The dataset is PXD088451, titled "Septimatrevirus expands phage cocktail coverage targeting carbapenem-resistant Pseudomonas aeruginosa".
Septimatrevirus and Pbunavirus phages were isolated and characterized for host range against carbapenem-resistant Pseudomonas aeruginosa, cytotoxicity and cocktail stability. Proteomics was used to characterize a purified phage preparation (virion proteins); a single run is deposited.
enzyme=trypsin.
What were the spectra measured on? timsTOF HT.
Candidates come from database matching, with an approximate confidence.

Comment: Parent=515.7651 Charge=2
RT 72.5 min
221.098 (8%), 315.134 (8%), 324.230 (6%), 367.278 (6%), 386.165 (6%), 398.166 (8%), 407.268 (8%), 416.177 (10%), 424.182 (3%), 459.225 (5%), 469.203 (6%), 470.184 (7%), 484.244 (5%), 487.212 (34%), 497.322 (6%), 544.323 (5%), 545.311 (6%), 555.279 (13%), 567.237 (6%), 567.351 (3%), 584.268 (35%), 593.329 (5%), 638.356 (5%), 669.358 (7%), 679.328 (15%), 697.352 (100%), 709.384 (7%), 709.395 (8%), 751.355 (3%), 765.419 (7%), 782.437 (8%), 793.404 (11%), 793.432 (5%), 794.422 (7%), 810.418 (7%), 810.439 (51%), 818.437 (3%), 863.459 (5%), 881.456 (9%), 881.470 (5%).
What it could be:
  TANEAPLLAM (firm)
Modified residues: none | Molecular formula: C44H75N11O15S | Calculated monoisotopic mass: 1029.5165 Da | Precursor error: -0.8 ppm | Bonds covered: 6 of 9 | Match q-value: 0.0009 | Protein: Uncharacterized protein (A0A6M4B9T0) | Measured neutral mass: 1029.516 Da
Annotation:
b7	697.352
b8	810.439
b6	584.268
b5	487.212
b7-H2O	679.328
b8-NH3	793.404
b4	416.177
y2	221.098
b4-H2O	398.166
a8	782.437
a7	669.358
b5-NH3	470.184
b5-H2O	469.203
internal PLL	324.230
b6-NH3	567.237
internal ANEA	386.165
b9-H2O	863.459
b9	881.470
y5	544.323